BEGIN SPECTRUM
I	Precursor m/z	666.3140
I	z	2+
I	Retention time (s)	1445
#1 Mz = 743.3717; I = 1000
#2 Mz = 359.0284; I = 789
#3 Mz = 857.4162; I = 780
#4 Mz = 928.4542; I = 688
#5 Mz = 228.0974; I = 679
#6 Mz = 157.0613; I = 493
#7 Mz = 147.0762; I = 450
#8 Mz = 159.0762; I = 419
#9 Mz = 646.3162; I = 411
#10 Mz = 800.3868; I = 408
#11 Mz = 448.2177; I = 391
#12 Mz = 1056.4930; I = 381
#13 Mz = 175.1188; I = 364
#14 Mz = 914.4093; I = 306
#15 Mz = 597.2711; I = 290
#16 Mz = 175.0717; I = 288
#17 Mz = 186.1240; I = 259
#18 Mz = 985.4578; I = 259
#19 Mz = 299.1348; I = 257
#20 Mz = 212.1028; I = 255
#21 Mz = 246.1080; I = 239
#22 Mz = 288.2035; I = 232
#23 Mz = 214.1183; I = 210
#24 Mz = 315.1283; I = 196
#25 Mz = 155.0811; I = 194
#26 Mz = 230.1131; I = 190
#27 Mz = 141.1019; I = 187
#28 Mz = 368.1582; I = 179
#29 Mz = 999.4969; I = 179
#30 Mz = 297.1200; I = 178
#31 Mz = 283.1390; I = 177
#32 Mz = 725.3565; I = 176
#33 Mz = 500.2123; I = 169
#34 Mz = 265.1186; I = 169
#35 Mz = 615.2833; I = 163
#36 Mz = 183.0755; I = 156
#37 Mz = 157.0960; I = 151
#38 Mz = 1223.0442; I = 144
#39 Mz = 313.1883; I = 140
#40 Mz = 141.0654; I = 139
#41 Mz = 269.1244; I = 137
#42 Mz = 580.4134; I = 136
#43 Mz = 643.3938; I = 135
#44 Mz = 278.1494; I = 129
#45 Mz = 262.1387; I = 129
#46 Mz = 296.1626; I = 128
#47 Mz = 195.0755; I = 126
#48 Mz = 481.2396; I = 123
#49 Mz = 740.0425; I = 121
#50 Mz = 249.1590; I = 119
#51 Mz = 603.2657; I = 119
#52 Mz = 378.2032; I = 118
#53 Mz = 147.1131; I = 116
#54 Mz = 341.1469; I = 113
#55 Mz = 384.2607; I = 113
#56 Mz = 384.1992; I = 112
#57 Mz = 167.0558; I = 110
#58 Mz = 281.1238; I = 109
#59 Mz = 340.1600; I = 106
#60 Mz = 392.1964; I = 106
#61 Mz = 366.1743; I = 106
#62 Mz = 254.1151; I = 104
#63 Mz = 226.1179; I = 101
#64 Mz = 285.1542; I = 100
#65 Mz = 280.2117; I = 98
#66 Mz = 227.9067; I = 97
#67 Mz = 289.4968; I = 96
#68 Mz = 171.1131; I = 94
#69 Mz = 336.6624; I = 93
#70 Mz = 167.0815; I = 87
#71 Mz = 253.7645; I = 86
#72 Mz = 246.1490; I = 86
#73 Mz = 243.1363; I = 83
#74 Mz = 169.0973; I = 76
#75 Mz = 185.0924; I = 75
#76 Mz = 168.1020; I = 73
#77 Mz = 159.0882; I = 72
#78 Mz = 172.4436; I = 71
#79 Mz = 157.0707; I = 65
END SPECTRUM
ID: SSASAAGGPPTWDK (confidence 99%)
PTMs: none | Chemical formula: C57H86N16O21 | Calculated monoisotopic mass: 1330.6153 Da | Intensity explained: 46% | Cleavages seen: 11 of 13 | Protein match: Dolichyl-diphosphooligosaccharide--protein glycosyltransferase subunit OST2 (MMYC01_208768, A0A175VRX7) | Protein's organism: Madurella mycetomatis | Measured neutral mass: 1330.613 Da | Residues whose order the peaks leave open: P10-T11
Peak identities:
* 147.1131 = y1
* 262.1387 = y2
* 448.2177 = y3
* 646.3162 = y5
* 743.3717 = y6
* 800.3868 = y7
* 857.4162 = y8
* 928.4542 = y9
* 999.4969 = y10
* 175.0717 = b2
* 246.1080 = b3
* 725.3565 = y6-H2O
* 157.0613 = b2-H2O
* 228.0974 = b3-H2O
* 315.1283 = b4-H2O
* 147.0762 = a2
* 212.1028 = internal GGP
* 230.1131 = internal ASA
* 278.1494 = internal PPT-H2O
* 283.1390 = internal AGGP
* 296.1626 = internal PPT
* 500.2123 = internal PTWD

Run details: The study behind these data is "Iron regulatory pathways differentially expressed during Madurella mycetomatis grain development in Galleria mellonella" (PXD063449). In terms of species, the sample is from Madurella mycetomatis. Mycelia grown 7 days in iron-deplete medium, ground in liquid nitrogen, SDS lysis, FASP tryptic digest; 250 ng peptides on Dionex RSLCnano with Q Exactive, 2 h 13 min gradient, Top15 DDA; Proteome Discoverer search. Recorded for this sample: strain: MM55; material: mycelia; treatment: iron limitation; time: 7 days; medium: iron-deplete yeast nitrogen base with glucose and glutamine, pH 6.5; extract: SDS lysate, FASP tryptic digest. Peptides were generated by digestion with trypsin. Mass spectrometer Q Exactive, fragmentation HCD.